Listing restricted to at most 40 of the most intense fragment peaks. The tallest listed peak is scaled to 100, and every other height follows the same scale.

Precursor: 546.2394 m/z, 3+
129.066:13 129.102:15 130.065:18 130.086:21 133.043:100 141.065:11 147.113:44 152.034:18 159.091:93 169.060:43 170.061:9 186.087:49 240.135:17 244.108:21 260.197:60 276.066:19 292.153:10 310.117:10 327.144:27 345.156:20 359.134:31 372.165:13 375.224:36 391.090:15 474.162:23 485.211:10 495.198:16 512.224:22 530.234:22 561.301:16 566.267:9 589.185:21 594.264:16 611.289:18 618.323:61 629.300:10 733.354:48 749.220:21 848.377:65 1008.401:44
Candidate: GQWGTVC[Carbamidomethyl]DDGWDIK
Confidence in the match: 99%
PTMs: carbamidomethylation on C7
Chemical formula: C71H101N19O24S
Share of listed intensity explained: 83%
Bond coverage: 11 of 13
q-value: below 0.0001
Organism: Homo sapiens
Ion assignments: imm C(cam) at 133.043, imm W at 159.091, y7+ at 848.377, y5+ at 618.323, y2+ at 260.197, b2+ at 186.087, y6+ at 733.354, y8+ at 1008.401, y1+ at 147.113, b2-NH3+ at 169.060, y3+ at 375.224, int. DGW at 359.134, int. WGT-H2O at 327.144, int. DDGW at 474.162, b5+ at 530.234, b5-H2O+ at 512.224, y1-NH3+ at 130.086, int. WG at 244.108, int. WGT at 345.156, int. C[Carbamidomethyl]D at 276.066, b6-H2O+ at 611.289, y4+ at 561.301, y1-H2O+ at 129.102, int. C[Carbamidomethyl]DD at 391.090, b3+ at 372.165, b6+ at 629.300

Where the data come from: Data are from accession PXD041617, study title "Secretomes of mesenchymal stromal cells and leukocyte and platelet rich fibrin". Sample source (organism): Homo sapiens. Recorded for this sample: material: L-PRF conditioned medium; extract: conditioned medium, 3 kDa ultrafiltration. Digested with trypsin. For these measurements the instrument was LTQ Orbitrap Elite and fragmentation was done by HCD.